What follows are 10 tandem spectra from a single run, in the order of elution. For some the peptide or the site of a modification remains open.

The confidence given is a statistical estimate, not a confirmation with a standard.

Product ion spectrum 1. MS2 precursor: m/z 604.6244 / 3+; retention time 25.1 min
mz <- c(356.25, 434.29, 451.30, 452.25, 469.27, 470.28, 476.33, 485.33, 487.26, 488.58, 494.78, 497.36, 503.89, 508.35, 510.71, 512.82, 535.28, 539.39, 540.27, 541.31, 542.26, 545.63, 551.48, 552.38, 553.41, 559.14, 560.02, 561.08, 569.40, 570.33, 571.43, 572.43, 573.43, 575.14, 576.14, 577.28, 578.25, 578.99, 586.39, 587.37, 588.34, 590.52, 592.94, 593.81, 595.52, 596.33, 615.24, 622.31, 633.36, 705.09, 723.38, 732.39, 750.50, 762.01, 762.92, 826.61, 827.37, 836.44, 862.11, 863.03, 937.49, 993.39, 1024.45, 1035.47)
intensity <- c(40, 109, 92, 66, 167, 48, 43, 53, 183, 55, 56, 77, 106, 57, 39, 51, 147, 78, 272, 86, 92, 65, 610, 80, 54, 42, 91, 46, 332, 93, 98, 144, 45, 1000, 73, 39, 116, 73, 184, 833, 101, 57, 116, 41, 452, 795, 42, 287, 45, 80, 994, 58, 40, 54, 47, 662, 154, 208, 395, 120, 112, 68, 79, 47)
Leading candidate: no reliable match

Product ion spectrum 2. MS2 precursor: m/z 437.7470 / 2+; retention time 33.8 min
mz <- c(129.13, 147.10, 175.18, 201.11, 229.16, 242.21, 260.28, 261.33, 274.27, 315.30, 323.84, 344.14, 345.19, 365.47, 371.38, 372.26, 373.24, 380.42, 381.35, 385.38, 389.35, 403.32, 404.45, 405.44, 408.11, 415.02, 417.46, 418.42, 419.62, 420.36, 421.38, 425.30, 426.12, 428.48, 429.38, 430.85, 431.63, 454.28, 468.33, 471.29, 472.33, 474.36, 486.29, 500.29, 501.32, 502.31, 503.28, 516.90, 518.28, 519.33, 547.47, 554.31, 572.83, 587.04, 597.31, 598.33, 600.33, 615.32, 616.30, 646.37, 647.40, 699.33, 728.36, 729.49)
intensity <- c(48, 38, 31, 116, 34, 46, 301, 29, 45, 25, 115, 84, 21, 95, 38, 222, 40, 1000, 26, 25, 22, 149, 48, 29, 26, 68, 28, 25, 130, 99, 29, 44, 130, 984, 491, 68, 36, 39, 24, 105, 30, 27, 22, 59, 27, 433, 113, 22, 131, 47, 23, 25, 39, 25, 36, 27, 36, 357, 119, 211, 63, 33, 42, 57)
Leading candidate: SIGDIELK (confidence 0.70)
Ion assignments: 147.10 y(1) | 260.28 y(2) | 389.35 y(3) | 502.31 y(4) | 201.11 b(2) | 486.29 b(5) | 615.32 b(6) | 728.36 b(7) | 129.13 y(1)-H2O | 242.21 y(2)-H2O | 372.26 y(3)-NH3 | 600.33 y(5)-NH3 | 468.33 b(5)-H2O | 597.31 b(6)-H2O | 428.48 prec-H2O++ | 503.28 y(4) M+1 | 616.30 b(6) M+1

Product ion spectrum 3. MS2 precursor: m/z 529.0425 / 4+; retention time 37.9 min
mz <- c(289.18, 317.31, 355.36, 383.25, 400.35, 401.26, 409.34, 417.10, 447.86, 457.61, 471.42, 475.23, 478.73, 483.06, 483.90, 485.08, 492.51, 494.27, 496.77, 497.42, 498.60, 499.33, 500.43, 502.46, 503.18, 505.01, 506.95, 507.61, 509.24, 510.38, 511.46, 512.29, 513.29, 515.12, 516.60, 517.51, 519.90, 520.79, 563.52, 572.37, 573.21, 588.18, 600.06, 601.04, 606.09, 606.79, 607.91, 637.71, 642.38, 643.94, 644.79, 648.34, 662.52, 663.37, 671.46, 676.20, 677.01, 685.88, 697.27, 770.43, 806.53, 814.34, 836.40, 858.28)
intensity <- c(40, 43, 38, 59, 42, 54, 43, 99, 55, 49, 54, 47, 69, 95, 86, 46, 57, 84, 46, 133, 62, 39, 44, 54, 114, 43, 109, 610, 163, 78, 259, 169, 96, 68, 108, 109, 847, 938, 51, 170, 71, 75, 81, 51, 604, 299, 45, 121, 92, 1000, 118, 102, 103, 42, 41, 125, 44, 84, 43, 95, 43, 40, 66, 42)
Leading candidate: none found

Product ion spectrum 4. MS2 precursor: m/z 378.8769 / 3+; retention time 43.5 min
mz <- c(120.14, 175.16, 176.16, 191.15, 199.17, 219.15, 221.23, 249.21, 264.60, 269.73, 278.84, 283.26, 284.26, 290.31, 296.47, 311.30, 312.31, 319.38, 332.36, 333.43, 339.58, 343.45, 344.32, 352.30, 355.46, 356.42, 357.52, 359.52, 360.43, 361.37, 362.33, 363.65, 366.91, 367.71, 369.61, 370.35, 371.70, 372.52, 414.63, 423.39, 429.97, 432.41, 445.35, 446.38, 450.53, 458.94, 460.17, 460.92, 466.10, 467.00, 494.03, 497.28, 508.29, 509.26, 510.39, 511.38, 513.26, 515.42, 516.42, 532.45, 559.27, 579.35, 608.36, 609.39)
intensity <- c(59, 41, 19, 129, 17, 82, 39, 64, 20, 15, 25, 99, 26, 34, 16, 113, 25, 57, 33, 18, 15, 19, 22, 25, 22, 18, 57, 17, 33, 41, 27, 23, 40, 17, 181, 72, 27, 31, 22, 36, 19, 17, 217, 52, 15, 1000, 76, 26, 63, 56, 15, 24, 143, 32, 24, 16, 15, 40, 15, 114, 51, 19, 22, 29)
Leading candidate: no peptide assigned

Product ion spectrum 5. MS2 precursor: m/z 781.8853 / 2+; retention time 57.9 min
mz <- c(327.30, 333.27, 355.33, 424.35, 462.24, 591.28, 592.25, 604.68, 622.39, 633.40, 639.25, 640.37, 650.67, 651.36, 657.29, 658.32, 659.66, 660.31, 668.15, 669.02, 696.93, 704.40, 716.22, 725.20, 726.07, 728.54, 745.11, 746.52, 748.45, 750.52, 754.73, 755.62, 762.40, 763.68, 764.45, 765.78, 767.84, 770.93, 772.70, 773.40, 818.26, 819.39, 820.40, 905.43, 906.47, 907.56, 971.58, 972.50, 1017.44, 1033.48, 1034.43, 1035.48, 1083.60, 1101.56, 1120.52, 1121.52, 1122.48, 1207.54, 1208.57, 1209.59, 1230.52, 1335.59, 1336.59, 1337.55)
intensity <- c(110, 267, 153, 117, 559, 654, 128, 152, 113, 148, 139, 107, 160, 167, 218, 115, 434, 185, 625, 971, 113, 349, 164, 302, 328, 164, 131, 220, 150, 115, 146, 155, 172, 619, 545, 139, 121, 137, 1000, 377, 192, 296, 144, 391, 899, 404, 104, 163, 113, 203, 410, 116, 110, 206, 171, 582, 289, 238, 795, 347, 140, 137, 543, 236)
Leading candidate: unidentified

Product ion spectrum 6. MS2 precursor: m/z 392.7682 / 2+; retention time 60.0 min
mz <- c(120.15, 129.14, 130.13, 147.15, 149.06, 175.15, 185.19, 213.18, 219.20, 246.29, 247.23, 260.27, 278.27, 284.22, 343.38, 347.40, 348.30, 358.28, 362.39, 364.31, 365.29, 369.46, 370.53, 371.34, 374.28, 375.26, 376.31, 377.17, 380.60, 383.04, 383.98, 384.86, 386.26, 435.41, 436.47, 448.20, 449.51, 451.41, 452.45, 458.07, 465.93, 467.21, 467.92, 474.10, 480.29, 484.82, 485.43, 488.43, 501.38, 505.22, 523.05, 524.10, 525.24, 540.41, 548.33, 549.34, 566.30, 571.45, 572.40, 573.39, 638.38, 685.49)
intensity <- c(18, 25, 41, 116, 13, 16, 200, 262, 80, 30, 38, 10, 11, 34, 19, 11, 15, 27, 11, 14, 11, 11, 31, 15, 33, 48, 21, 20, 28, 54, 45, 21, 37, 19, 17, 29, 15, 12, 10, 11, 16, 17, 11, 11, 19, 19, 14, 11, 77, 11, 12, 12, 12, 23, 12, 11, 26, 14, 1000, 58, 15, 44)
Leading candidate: VLAIQLK (confidence 0.65)
Ion assignments: 147.15 y(1) | 501.38 y(4) | 572.40 y(5) | 685.49 y(6) | 213.18 b(2) | 284.22 b(3) | 129.14 y(1)-H2O | 130.13 y(1)-NH3 | 185.19 a(2) | 573.39 y(5) M+1

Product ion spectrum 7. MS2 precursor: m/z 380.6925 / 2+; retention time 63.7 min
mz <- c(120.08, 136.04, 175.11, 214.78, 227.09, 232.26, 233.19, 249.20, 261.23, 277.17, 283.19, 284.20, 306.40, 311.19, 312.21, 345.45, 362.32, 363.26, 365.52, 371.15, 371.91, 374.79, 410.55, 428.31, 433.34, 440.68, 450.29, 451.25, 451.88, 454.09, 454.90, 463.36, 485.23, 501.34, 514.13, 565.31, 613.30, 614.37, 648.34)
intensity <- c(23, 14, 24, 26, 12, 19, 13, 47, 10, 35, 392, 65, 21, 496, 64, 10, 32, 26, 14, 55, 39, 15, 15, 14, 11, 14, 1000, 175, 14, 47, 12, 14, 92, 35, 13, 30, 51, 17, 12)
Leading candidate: unknown

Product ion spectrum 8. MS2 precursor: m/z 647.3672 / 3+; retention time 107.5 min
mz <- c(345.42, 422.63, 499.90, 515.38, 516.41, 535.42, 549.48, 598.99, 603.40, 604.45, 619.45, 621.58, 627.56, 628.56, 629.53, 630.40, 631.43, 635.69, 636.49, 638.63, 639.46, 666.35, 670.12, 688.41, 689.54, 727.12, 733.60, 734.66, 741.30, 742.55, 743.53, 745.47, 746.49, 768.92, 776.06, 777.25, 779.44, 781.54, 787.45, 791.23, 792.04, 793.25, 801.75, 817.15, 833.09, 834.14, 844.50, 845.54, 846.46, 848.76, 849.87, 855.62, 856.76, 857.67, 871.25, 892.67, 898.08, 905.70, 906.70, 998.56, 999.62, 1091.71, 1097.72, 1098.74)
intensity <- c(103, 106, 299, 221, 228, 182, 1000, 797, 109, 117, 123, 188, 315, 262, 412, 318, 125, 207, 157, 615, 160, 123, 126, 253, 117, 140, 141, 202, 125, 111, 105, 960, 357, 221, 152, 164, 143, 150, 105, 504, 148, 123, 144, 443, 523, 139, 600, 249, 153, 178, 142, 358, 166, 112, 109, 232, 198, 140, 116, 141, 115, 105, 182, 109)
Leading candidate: no peptide assigned

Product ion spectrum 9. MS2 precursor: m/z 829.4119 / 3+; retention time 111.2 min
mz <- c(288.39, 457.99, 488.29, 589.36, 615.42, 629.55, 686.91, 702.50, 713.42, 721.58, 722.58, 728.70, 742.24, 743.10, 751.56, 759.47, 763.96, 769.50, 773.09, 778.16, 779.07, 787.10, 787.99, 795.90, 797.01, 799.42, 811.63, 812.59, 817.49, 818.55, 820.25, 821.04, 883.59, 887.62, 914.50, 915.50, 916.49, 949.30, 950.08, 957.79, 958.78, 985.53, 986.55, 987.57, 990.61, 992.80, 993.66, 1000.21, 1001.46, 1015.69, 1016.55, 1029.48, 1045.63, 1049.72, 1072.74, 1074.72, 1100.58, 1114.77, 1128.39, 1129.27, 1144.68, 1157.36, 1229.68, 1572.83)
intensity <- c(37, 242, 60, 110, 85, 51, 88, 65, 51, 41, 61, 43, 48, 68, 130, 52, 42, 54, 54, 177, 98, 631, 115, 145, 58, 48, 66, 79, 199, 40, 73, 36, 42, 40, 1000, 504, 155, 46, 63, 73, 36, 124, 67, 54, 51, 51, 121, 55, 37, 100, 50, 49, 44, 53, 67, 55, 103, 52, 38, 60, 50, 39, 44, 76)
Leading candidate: unidentified

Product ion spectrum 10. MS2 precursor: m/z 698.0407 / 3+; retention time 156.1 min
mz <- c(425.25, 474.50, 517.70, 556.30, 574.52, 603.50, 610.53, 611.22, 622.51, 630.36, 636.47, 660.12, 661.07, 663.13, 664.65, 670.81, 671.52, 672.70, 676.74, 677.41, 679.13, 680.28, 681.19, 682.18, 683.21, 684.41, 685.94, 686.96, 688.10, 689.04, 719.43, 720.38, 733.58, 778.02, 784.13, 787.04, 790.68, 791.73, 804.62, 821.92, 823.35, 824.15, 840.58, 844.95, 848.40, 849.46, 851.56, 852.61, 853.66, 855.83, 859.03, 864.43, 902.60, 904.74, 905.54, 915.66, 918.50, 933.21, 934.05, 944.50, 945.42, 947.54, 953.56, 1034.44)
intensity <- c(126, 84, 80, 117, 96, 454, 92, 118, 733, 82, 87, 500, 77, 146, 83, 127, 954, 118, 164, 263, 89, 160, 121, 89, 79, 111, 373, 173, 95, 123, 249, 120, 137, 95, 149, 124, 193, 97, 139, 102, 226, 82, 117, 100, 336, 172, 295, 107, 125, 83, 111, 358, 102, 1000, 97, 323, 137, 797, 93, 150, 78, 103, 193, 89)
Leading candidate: none found

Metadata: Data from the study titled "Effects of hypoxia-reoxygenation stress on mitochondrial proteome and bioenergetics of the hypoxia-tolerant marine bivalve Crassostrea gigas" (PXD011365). Origin (species): Magallana gigas. Experimental condition: material: gill mitochondria; extract: phosphoprotein-enriched mitochondrial proteins. Digested with trypsin. Which fragmentation method? CID. Fragment masses are of low resolution, good to about 0.5 m/z.